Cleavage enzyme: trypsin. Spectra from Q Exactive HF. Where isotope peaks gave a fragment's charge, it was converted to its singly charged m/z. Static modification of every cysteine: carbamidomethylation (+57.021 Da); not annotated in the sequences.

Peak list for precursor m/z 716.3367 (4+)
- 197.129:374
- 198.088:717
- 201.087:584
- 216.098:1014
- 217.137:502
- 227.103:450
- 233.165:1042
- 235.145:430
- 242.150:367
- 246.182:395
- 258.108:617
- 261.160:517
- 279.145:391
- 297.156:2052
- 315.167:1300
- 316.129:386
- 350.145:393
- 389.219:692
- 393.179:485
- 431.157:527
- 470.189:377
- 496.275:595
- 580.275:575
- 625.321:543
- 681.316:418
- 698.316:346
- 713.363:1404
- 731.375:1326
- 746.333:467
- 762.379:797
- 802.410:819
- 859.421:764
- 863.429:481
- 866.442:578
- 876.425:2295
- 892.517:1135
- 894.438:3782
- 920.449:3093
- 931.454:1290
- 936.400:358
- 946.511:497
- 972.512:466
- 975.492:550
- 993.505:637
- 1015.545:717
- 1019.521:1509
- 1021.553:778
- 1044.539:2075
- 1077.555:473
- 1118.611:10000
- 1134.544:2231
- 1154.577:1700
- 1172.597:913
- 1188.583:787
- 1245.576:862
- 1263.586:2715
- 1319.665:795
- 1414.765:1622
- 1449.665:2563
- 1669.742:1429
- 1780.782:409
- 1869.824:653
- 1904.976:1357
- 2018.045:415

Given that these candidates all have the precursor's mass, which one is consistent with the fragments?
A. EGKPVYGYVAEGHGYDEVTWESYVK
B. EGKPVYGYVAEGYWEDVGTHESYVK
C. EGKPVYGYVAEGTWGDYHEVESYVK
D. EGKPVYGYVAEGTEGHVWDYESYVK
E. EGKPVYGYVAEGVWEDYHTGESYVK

B (EGKPVYGYVAEGYWEDVGTHESYVK). Number of matched b and y ions: 9 for A, 16 for B, 9 for C, 9 for D and 10 for E.

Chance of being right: 99%
Explained peaks: y2 246.18; y4 496.28; y5 625.32; y6 762.38; y7 863.43; y8 920.45; y9 1019.52; y10 1134.54; y11 1263.59; y12 1449.67; y14 1669.74; y16 1869.82; b3 315.17; b7 731.38; b8 894.44; b9 993.51; y11-18 1245.58; y15-18 1780.78; b3-18 297.16; b7-18 713.36; b8-18 876.43; b9-18 975.49; a8 866.44; int(PV) 197.13; int(AE) 201.09; int(AEG) 258.11; int(WE) 316.13; int(WED) 431.16; int(PVYGY) 580.28